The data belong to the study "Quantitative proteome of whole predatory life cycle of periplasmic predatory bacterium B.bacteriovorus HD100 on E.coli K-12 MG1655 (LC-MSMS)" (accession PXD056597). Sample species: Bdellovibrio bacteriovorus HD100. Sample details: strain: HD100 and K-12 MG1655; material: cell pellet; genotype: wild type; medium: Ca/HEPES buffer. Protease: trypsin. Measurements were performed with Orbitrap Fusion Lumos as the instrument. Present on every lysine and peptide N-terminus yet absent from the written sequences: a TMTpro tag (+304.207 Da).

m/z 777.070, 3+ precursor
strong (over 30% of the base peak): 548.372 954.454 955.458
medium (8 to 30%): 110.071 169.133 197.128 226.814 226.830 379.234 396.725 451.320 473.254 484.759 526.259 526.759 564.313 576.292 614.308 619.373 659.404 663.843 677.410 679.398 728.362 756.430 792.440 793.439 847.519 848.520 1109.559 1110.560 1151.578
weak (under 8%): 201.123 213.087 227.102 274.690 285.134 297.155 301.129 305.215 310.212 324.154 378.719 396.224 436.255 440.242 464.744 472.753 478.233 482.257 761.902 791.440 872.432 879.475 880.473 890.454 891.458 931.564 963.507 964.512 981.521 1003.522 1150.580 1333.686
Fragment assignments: 1003.522 = y8 | 619.373 = b3 | 756.430 = b4 | 378.719 = b4++ | 484.759 = b6++ | 614.308 = b8++ | 663.843 = b9++ | 761.902 = b11++ | 110.071 = imm(H) | 305.215 = cleaved tag
Suggested sequence: QSVHPDMQVPVLFHYDI
Confidence in the match: 90%
Modified residues: only the fixed ones | Elemental formula: C101[13C]7H162N24[15N]2O29S | Calculated monoisotopic mass: 2328.1897 Da | Matched intensity: 18% | Cleavages seen: 6 of 16 | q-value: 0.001 | Source protein: Putative stress-induced protein OsmC (Bd0298, Q6MR03) | Residues: 119-135 | Organism: Bdellovibrio bacteriovorus | Measured neutral mass: 2328.188 Da